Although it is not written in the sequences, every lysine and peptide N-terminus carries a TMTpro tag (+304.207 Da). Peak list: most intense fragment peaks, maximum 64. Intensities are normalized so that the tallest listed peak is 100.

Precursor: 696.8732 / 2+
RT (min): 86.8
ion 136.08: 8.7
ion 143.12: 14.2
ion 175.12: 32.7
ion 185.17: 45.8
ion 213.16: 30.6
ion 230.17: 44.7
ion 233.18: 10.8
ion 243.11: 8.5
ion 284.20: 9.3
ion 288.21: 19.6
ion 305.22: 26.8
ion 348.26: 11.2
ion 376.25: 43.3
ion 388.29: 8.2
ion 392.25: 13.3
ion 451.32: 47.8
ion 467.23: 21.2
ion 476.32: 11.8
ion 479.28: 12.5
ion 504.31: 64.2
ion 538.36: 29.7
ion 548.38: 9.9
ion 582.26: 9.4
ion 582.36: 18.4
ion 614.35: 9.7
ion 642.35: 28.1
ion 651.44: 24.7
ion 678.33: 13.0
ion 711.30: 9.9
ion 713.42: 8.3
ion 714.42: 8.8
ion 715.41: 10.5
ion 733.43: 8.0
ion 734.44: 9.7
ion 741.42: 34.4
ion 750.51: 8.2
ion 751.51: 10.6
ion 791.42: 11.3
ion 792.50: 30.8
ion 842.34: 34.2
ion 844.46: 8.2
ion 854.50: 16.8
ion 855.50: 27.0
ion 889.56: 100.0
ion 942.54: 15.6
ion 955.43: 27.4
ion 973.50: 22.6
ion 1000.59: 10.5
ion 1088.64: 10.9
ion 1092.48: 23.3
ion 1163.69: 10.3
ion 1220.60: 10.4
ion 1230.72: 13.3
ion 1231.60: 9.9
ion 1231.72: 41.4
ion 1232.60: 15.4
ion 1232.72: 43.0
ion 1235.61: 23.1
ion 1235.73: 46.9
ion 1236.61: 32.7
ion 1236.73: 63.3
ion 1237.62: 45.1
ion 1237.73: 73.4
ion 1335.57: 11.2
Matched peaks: 175.12 is y1 +R, 288.21 is y2 +L, 715.41 is y6, 844.46 is y7 +E, 973.50 is y8 +E, 678.33 is b3 +DEE, 791.42 is b4 +L, 392.25 is a1, 305.22 is whole tag
Likeliest peptide: DEELANELR, fairly confident, 90%
Modifications: only the fixed ones; Formula: C52[13C]7H98N14[15N]2O22; Theoretical neutral mass: 1391.7217 Da; Precursor mass error: +7.3 ppm; Explained intensity: 10%; Bond coverage: 6 of 8; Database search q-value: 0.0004; Precursor neutral mass: 1391.732 Da
Probable co-eluting peptide: SSYVLSK/2 at m/z 696.43, with 451.32 is y1, 479.28 is b2, 538.36 is y2, 642.35 is b3, 651.44 is y3, 741.42 is b4, 750.51 is y4, 854.50 is b5

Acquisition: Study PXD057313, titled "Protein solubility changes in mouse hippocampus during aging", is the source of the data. This sample is of Mus musculus origin. Proteolytic enzyme: trypsin. Peptides were fragmented with HCD and the spectra were recorded on Orbitrap Exploris 480.